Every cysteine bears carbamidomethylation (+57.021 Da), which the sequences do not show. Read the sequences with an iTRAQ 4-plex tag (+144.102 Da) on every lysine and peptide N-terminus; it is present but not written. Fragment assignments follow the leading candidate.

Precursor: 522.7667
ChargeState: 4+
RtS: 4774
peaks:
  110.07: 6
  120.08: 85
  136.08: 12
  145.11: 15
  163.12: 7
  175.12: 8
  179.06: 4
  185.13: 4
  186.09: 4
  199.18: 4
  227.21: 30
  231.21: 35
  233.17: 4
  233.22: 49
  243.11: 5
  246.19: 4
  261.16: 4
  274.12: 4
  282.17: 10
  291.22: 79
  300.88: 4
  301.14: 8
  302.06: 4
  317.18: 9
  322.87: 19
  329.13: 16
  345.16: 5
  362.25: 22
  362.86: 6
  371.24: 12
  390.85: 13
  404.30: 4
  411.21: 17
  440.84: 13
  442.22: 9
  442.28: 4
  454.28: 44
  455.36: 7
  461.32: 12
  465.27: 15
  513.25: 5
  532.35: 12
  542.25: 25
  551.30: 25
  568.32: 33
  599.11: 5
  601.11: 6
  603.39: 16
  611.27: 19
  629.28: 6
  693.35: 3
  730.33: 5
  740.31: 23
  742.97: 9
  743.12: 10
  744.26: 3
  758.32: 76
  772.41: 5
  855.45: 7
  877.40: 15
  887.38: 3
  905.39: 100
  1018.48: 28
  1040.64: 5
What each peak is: y1 +K at 291.22 | y2 +Y at 454.28 | y3 +N at 568.32 | y5 +GF at 772.41 | b1 +H at 282.17 | b2 +E at 411.21 | b3 +M at 542.25 | b4 +S at 629.28 | b5 +E at 758.32 | b6 +F at 905.39 | b7 +L at 1018.48 | y3-NH3 at 551.30 | b4-H2O at 611.27 | b5-H2O at 740.31 | b6-H2O at 887.38 | a5 at 730.33 | a6 at 877.40 | internal IA at 185.13 | internal AN at 186.09 | internal FL-CO at 233.17 | internal ANG at 243.11 | internal FL at 261.16 | imm(H) at 110.07 | imm(F) at 120.08 | imm(Y) at 136.08 | intact tag at 145.11
Proposed peptides:
1) HEMSEFLIANGFNYK - secure
Modified residues: only the fixed ones; Molecular formula: C90[13C]6H142N22[15N]2O26S; Error: -0.6 ppm; Intensity explained: 62%; Protein match: Argininosuccinate synthase (argG, Q5F5G5); Position in protein: 173-187; Species: Neisseria gonorrhoeae

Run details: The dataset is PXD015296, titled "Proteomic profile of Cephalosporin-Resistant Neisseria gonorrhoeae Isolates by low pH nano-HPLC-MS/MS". Origin (species): Neisseria gonorrhoeae. Experimental condition: material: cells; medium: GC agar; time: 20 h growth; extract: whole-cell lysate, tryptic peptides; itraq channels: reference strain ATCC 49226 (114) and three cephalosporin-resistant clinical isolates (115, 116, 117). The digesting enzyme was trypsin. Instrument used: Q Exactive.